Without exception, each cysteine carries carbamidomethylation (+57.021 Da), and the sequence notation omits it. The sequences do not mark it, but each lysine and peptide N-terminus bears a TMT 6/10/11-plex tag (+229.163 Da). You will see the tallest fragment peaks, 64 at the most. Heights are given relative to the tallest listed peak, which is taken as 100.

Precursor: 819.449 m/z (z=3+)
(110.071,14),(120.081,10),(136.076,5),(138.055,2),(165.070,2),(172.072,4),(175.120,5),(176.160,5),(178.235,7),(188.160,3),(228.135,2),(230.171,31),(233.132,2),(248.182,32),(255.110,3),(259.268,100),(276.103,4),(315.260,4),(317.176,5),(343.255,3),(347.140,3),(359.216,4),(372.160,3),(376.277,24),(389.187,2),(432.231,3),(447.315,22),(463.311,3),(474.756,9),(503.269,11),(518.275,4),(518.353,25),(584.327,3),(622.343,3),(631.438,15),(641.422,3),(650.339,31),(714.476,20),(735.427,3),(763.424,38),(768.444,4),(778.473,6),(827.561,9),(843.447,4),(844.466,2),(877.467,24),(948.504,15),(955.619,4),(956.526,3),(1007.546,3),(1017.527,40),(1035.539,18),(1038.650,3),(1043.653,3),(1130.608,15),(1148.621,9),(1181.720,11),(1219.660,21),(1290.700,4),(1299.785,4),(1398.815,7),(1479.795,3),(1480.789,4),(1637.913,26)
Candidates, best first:
  DSAFLNASLAAM[+15.9949]QLM[+15.9949]IAAK	very strong, 99%
Elemental formula: C102[13C]8H184N24[15N]2O32S2 | Intensity explained: 58% | Bonds covered: 15 of 18 | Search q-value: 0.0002 | Protein: Putative NAD(P)H nitroreductase YodC (yodC, P81102) | Protein positions: 127-145 | Precursor neutral mass: 2455.325 Da | Stretches of unproven order: D1-S2, M12-L14
Ion assignments:
mz,ion
120.081,immonium F
228.135,internal LN
230.171,cleaved tag
276.103,internal M[+15.9949]Q
347.140,internal AM[+15.9949]Q
376.277,y1
389.187,internal M[+15.9949]QL
432.231,b2
447.315,y2
503.269,b3
518.353,y3
622.343,a4
631.438,y4
650.339,b4
714.476,y5-CH4SO
735.427,a5
763.424,b5
778.473,y5
827.561,y6-CH4SO
877.467,b6
948.504,b7
955.619,y7-CH4SO
1007.546,a8
1017.527,b8-H2O
1035.539,b8
1130.608,b9-H2O
1148.621,b9
1219.660,b10
1290.700,b11

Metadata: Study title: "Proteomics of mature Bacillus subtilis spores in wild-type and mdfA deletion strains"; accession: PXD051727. This one is from Bacillus subtilis PY79. Proteins were cut into peptides with trypsin. Acquisition instrument: Orbitrap Fusion.